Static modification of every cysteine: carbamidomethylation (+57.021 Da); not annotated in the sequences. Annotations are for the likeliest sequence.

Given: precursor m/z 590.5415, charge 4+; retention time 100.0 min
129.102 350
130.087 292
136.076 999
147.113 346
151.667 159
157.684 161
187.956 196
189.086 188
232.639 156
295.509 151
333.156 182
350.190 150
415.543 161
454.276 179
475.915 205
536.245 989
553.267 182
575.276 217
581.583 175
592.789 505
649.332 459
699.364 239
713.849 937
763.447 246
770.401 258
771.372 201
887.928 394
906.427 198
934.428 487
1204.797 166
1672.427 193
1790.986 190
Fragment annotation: none
Potential peptides: unidentified
Observed mass: 2358.137 Da

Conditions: In terms of species, the sample is from Trichoplusia ni. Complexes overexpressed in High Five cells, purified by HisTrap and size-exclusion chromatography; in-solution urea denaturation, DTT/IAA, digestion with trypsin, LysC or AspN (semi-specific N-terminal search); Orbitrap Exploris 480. Sample details: strain: High Five cells; material: purified recombinant human UBR4/KCMF1/CALM1 complex with copurified insect proteins; extract: HisTrap affinity and size-exclusion purification. Peptides were produced with trypsin as the protease. The fragmentation method was HCD, and the measurements were made on Orbitrap Exploris 480.